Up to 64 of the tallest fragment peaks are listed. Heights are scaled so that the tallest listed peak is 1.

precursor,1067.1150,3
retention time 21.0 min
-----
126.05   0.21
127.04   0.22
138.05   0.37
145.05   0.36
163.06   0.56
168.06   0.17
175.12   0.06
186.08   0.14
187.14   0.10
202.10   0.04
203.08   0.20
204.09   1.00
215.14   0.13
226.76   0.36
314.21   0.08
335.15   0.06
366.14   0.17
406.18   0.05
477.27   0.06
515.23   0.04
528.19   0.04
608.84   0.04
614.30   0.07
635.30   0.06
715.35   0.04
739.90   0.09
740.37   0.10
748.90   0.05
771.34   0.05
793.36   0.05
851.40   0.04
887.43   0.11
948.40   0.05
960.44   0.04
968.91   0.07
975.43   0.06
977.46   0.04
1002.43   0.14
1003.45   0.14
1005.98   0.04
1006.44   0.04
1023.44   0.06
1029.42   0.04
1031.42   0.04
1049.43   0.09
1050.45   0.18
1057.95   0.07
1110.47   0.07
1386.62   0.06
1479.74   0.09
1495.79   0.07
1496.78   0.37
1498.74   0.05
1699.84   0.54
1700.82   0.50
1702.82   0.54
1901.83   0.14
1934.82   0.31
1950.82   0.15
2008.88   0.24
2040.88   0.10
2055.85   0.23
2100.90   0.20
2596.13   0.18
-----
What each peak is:
y1+ +R: 175.12
y2+ +C(+57.02): 335.15
y3+ +A: 406.18
y5+ +TQ: 635.30
y7+ +GT: 793.36
b2+ +TI: 215.14
b3+ +V: 314.21
b4+ +Y: 477.27
y9-NH3+: 1003.45
a2+: 187.14
HexNAc fragment oxonium: 138.05
HexNAc-2H2O oxonium: 168.06
HexNAc-H2O oxonium: 186.08
HexNAc oxonium: 204.09
HexHexNAc oxonium: 366.14
Hex2HexNAc oxonium: 528.19
Y0+: 1496.78
Y1+: 1699.84
Rank 1: TIVYLN(+1702.58)GTTQAC(+57.02)R
Certainty: 90%
Runners-up: none close
PTMs: an N-glycan of composition HexNAc2Hex8 on N6 and carbamidomethylation on C12; Elemental formula: C127H211N21O71S; Calculated mass: 3198.3267 Da; Error: -1.1 ppm; Cleavages seen: 8 of 12; Protein: Snake venom 5'-nucleotidase (A0A1L8D667); Measured neutral mass: 3198.323 Da

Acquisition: Experimental condition: material: venom (pooled per species); extract: in-solution tryptic digest (FASP); setting: wild-caught, Amazon rainforest. The protein sample was treated with trypsin for digestion. Note that the instrument was Orbitrap Exploris 480.